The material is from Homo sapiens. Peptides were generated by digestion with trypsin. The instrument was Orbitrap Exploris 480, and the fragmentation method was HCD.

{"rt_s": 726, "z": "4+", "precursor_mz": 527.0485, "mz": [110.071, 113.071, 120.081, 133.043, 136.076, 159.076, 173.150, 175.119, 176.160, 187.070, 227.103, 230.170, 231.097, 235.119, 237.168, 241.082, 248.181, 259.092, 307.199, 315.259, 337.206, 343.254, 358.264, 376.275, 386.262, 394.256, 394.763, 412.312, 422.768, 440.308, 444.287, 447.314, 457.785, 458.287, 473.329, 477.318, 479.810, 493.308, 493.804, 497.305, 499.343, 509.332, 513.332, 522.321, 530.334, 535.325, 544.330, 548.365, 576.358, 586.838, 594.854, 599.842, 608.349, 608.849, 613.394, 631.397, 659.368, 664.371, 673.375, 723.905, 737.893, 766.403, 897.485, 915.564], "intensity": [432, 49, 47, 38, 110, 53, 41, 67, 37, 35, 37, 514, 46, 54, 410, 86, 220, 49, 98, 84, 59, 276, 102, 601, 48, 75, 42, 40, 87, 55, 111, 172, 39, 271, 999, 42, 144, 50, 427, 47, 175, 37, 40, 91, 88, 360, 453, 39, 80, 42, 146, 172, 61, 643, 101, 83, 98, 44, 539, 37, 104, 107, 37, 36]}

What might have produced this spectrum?
[+229.1629]-K[+229.1629]AEGAATEEEGTPK[+229.1629] 0.99

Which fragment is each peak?
159.08: int GT
187.07: int EG
230.17: whole tag
231.10: int TE
237.17: y(2)^2
241.08: int EE-H2O
259.09: int EE
307.20: y(4)-H2O^2
358.26: y(1)-H2O
376.28: y(1)
394.26: b(3)^2
422.77: b(4)^2
458.29: b(5)^2
473.33: y(2)
493.80: b(6)^2
535.33: b(7)-H2O^2
544.33: b(7)^2
599.84: b(8)-H2O^2
608.85: b(8)^2
631.40: y(4)
664.37: b(9)-H2O^2
673.38: b(9)^2
737.89: b(10)^2
766.40: b(11)^2
915.56: b(5)

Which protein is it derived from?
Brain acid soluble protein 1 (BASP1, P80723), residues 25 to 38.

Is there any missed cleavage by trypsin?
Missed cleavages: 1; C-terminal to K1.

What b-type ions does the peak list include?
b3, b4, b5, b6, b7, b8, b9, b10 and b11.